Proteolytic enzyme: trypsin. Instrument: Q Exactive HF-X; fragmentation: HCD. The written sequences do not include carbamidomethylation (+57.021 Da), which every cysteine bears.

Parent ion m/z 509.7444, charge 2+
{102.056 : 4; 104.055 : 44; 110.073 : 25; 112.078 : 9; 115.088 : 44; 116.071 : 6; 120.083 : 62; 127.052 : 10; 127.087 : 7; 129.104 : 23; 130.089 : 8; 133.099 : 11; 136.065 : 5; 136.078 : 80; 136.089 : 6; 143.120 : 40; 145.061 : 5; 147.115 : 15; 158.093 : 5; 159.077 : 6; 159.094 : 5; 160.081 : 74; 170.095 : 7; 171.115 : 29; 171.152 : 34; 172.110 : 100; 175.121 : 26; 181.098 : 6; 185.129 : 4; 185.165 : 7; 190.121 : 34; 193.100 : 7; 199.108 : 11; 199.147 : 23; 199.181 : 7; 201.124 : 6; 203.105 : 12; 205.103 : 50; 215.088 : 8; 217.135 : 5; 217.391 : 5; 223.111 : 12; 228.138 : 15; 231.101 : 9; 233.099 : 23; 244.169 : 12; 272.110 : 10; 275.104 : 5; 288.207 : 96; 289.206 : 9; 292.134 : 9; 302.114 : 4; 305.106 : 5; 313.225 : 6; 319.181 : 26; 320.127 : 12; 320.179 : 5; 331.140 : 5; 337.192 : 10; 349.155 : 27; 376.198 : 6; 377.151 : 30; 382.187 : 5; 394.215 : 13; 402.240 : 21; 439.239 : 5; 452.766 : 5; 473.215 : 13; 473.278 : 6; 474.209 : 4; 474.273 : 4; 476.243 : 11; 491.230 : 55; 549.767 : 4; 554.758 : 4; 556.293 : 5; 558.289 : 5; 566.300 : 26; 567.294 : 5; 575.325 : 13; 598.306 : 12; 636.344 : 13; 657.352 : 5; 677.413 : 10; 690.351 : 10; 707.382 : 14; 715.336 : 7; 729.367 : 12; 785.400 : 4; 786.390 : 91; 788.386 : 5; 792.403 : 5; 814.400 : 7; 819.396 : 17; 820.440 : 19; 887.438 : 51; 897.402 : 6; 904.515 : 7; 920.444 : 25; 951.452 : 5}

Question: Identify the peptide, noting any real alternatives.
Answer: MTGYYDIR (prob. 0.99)

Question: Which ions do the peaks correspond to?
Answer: y1 (175.121) | y2 (288.207) | y4 (566.300) | y5 (729.367) | y6 (786.390) | y7 (887.438) | b2 (233.099) | y1-NH3 (158.093) | b2-H2O (215.088) | b3-H2O (272.110) | a2 (205.103) | imm(M) (104.055) | imm(Y) (136.078)
Another precursor seems to contribute: VVLAYAPSAK [z=2] - y1 (147.115) | b2 (199.147) | y4 (402.240) | y5 (473.278) | y6 (636.344) | y7 (707.382)